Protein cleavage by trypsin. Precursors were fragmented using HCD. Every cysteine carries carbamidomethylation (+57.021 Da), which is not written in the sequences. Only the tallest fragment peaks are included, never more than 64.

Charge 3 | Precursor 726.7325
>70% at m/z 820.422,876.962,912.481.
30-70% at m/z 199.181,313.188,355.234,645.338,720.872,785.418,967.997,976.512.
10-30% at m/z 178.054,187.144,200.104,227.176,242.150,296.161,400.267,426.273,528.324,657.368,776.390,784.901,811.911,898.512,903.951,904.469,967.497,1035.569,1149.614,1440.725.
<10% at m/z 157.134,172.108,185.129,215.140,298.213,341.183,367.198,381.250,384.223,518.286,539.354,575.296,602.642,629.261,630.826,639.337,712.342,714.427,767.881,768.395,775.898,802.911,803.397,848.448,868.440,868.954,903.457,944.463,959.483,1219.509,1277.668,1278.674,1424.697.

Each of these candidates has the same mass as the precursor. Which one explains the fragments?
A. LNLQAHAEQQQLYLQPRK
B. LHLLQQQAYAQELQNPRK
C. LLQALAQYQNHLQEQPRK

LLQALAQYQNHLQEQPRK, option C.

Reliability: almost certain
Peak labels: int AL-CO 157.134 | int QA-CO 172.108 | int AL 185.129 | a2 199.181 | int QA 200.104 | b2 227.176 | int LQ 242.150 | int LQA 313.188 | b3 355.234 | int QALA 384.223 | y3 400.267 | b4 426.273 | y8++ 518.286 | y4 528.324 | b5 539.354 | y10-NH3++ 630.826 | y10++ 639.337 | y5 657.368 | y11++ 720.872 | y6-NH3 768.395 | y12-H2O++ 775.898 | y12-NH3++ 776.390 | y12++ 784.901 | y13-NH3++ 811.911 | y13++ 820.422 | y14-NH3++ 868.440 | y14++ 876.962 | y7 898.512 | y15++ 912.481 | y16-H2O++ 967.497 | y16-NH3++ 967.997 | y16++ 976.512 | y8 1035.569 | y9 1149.614 | y10 1277.668 | y10 isotope 1278.674 | y11 1440.725